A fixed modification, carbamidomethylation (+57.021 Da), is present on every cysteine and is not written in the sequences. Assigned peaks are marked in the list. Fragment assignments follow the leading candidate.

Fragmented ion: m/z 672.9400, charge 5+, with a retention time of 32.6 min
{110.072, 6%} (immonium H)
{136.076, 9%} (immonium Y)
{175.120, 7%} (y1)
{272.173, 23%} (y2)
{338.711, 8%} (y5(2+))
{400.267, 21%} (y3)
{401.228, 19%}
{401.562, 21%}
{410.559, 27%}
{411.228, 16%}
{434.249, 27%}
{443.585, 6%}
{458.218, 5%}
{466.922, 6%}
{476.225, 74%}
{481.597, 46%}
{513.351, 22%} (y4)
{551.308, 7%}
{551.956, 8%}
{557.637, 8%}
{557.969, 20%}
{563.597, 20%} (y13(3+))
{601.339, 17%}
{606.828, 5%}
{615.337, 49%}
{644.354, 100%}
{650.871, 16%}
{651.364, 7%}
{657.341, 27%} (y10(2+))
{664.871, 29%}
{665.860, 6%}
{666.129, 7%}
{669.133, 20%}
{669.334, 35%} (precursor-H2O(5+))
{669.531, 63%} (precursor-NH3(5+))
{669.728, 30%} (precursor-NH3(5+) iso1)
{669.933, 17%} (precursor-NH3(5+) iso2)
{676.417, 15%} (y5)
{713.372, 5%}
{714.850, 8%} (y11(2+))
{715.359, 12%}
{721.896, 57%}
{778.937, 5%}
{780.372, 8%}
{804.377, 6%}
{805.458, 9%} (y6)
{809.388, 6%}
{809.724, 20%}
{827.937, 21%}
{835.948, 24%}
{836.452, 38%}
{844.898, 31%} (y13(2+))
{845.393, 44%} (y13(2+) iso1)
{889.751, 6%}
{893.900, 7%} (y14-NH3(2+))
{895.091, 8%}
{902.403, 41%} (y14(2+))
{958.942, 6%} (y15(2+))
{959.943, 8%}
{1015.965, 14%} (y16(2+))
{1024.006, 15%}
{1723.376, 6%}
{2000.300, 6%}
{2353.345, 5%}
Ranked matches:
* LELQRLVHGGQVNLDMEDHQDQEYIKPR | 90%
Modified residues: none
Elemental formula: C144H230N44O47S
Precursor error: -1.3 ppm
Bond coverage: 12 of 27
Source protein: UBX domain-containing protein 2B (UBXN2B, Q14CS0)
Position in protein: 182-209
Residues the ladder does not order: L1-V12, M16-E17, H19-Q22

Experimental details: This one is from Homo sapiens. Spectra were acquired by HCD fragmentation.